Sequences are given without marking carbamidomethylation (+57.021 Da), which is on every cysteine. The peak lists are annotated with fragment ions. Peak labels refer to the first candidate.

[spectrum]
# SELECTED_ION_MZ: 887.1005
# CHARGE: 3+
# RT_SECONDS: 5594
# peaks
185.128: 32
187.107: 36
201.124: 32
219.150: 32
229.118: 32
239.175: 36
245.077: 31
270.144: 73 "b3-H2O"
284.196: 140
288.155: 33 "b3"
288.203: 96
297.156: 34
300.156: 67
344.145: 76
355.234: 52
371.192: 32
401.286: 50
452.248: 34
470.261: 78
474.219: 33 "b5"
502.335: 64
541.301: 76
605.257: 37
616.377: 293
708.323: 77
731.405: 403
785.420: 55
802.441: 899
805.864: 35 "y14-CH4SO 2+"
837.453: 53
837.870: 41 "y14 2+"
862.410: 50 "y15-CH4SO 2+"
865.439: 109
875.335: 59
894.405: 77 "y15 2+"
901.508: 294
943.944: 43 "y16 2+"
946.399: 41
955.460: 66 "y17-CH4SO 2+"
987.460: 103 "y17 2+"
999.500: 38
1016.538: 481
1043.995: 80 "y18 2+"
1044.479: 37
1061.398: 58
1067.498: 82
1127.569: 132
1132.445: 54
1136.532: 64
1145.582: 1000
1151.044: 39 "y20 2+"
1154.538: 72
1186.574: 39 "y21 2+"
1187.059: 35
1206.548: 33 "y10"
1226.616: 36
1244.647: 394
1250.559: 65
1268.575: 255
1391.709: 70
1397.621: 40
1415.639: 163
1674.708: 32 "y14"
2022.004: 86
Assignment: SSLADVLSVIGM(ox)TYSDEDRQDTLK (0.90)
PTMs: oxidation on M12; Elemental formula: C111H183N29O44S; Monoisotopic mass: 2658.2694 Da; Mass error: +3.8 ppm; Share of listed intensity explained: 11%; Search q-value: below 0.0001; Protein: 26S proteasome regulatory subunit RPN1 (SMACR_04798, A0A8S9A7L0); Position in protein: 123-146; Observed mass: 2658.280 Da

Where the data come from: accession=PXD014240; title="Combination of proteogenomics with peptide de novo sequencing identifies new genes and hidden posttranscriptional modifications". This one is from Sordaria macrospora. Sample conditions: strain: R19027 (wild type); genotype: wild type; genome: PRJNA391581; material: mycelium; time: 7 days; medium: BMM liquid medium; method: trypsin digestion, pH 8. The digestion used trypsin.